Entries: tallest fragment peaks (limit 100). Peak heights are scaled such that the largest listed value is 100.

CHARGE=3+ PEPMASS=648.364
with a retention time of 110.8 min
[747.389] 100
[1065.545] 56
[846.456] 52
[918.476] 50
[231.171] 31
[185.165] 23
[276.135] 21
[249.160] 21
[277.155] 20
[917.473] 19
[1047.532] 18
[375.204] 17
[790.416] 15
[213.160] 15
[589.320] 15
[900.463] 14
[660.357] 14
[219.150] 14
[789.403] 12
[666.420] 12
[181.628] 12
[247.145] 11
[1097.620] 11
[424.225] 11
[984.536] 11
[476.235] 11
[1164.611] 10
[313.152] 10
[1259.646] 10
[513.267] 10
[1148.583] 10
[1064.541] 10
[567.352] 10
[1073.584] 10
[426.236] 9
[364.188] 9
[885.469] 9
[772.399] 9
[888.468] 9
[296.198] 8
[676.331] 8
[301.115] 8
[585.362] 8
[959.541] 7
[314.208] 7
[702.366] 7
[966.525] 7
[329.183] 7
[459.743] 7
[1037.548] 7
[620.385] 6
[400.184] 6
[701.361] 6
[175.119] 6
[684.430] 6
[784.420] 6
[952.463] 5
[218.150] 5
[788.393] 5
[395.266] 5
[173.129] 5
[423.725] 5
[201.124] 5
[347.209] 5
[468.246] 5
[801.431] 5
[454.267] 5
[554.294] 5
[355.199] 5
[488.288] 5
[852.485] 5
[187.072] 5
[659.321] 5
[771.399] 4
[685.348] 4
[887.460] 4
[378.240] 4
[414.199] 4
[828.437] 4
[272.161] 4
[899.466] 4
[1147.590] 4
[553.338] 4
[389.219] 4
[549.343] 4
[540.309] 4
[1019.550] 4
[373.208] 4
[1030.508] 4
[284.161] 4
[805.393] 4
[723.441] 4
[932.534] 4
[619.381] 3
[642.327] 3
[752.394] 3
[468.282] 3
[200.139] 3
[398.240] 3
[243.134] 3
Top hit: VLTVTAVGENLVSALEEAK (99%)
Modifications: none
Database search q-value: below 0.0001
Residues the ladder does not order: V1-L2, V4-A6, G8-E9, A18-K19
Fragment annotation:
185.165 a2
200.139 y2-H2O
201.124 y2-NH3
213.160 b2
218.150 y2
272.161 VTA internal
296.198 b3-H2O
301.115 GEN internal
314.208 b3
329.183 y3-H2O
373.208 TVTA internal
395.266 b4-H2O
400.184 VGEN internal
414.199 GENL internal
476.235 y4
567.352 b6-H2O
585.362 b6
589.320 y5
660.357 y6
666.420 b7-H2O
684.430 b7
723.441 b8-H2O
747.389 y7
846.456 y8
852.485 b9-H2O
959.541 y9
966.525 b10-H2O
984.536 b10
1073.584 y10
1097.620 b11
1259.646 y12

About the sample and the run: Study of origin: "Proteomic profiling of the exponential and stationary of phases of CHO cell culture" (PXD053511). The sample was taken from Cricetulus griseus. The sample: strain: CHO-K1GS (non-antibody producing); material: cell pellet; medium: CD FortiCHO with 4 mM L-glutamine; treatment: cycloheximide before harvest; dose: 100 µg/ml for 5 min; time: 96 h (exponential phase). Digested with trypsin. Tandem mass spectra were obtained on Orbitrap Eclipse by means of HCD fragmentation.